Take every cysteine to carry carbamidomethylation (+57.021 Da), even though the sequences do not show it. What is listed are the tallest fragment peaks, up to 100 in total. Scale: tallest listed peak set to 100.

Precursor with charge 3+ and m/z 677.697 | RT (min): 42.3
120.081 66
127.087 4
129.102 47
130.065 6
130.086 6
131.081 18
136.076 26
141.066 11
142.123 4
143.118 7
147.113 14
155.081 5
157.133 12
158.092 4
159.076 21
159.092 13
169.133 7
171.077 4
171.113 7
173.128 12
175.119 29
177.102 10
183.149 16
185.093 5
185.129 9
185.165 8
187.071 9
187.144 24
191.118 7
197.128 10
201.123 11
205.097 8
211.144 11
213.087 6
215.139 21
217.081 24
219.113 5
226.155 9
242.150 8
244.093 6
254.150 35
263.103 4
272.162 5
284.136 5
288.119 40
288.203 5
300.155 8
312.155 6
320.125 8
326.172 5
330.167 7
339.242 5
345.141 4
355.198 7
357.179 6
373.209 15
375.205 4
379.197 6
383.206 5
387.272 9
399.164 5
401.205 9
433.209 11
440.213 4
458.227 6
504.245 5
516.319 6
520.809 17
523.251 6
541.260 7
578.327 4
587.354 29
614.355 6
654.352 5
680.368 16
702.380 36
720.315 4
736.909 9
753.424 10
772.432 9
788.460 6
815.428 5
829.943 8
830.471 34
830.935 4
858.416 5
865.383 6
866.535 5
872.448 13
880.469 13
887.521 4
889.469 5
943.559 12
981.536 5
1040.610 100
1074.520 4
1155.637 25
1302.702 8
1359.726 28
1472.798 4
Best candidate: GTITDALGFDPLKDAEVLR (confident)
Modifications: none | Chemical formula: C90H147N23O30 | Share of listed intensity explained: 74% | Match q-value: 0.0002 | Observed mass: 2030.069 Da | Order not fixed by the main ion series: G1-T2
Peak labels: 120.08 imm. F | 131.08 a2 | 141.07 b2-18 | 143.12 int. LG-28 | 157.13 int. AL-28 | 158.09 y1-17 | 159.08 b2 | 171.11 int. LG | 175.12 y1 | 177.10 int. GF-28 | 183.15 int. PL-28 | 185.09 int. DP-28 | 185.13 int. AL | 187.07 int. DA | 187.14 int. TI-28 | 197.13 int. TI-18 | 205.10 int. GF | 211.14 int. PL | 213.09 int. DP | 215.14 int. TI | 217.08 int. TD | 242.15 int. ALG | 254.15 b3-18 | 263.10 int. FD | 272.16 b3 | 288.12 int. TDA | 288.20 y2 | 300.16 int. DAL | 312.16 int. ITD-18 | 320.13 int. GFD | 326.17 int. DPL | 330.17 int. ITD | 339.24 int. PLK | 355.20 b4-18 | 357.18 int. DALG | 373.21 b4 | 387.27 y3 | 401.21 int. ITDA | 433.21 int. LGFD | 516.32 y4 | 520.81 y9^2 | 541.26 b6-18 | 578.33 y10^2 | 587.35 y5 | 654.35 b7-18 | 680.37 y12^2 | 702.38 y6 | 736.91 y13^2 | 772.43 y14^2 | 829.94 y15^2 | 830.47 y7 | 872.45 b17^2 | 880.47 y16^2 | 943.56 y8 | 1040.61 y9 | 1155.64 y10 | 1302.70 y11 | 1359.73 y12 | 1472.80 y13

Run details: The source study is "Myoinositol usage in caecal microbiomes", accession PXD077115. organism=Gallus gallus. Digested with trypsin. Measured on Q Exactive HF (HCD).